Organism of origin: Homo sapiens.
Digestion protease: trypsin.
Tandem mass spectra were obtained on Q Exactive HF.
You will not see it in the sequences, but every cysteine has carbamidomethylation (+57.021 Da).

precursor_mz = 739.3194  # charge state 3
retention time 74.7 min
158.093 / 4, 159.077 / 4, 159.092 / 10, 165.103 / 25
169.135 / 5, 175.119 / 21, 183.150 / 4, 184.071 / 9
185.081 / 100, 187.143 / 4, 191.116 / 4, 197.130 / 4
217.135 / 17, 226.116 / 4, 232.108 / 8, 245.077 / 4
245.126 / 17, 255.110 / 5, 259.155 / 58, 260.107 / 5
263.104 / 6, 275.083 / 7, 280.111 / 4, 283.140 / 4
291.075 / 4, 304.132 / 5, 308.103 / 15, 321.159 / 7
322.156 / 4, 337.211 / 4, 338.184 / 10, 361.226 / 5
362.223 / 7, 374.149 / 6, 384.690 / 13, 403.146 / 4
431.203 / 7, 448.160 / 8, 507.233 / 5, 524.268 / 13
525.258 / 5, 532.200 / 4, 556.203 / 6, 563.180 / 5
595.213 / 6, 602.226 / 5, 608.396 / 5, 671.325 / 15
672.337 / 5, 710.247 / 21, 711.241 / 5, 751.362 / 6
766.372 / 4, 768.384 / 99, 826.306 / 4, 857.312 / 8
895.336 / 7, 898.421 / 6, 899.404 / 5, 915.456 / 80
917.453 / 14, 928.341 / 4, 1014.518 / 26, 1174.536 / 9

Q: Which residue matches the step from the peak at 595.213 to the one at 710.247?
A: The spacing of 115.034 matches aspartate (D), whose residue mass is 115.027.

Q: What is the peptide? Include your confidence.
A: FCSAEDFANCVFPFWYR
Est. probability: 0.99

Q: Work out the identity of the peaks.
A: 158.093 y1-NH3, 159.077 internal SA, 159.092 W immonium, 175.119 y1, 217.135 internal FP-CO, 245.077 internal ED, 245.126 internal FP, 260.107 internal CV, 263.104 internal DF, 275.083 internal NC, 280.111 a2, 308.103 b2, 321.159 y2-NH3, 338.184 y2, 374.149 internal NCV, 384.690 y5²⁺, 403.146 internal SAED, 448.160 b4-H2O, 507.233 y3-NH3, 524.268 y3, 595.213 b5, 671.325 y4, 710.247 b6, 751.362 y5-NH3, 768.384 y5, 857.312 b7, 898.421 y6-NH3, 915.456 y6, 928.341 b8, 1014.518 y7, 1174.536 y8

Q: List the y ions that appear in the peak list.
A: y1, y2, y3, y4, y5, y6, y7 and y8.

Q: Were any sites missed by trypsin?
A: Count: 0.

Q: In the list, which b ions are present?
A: b2, b5, b6, b7 and b8.

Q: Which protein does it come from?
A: Binder of sperm protein homolog 1 (BSPH1, Q075Z2), residues 81 to 97.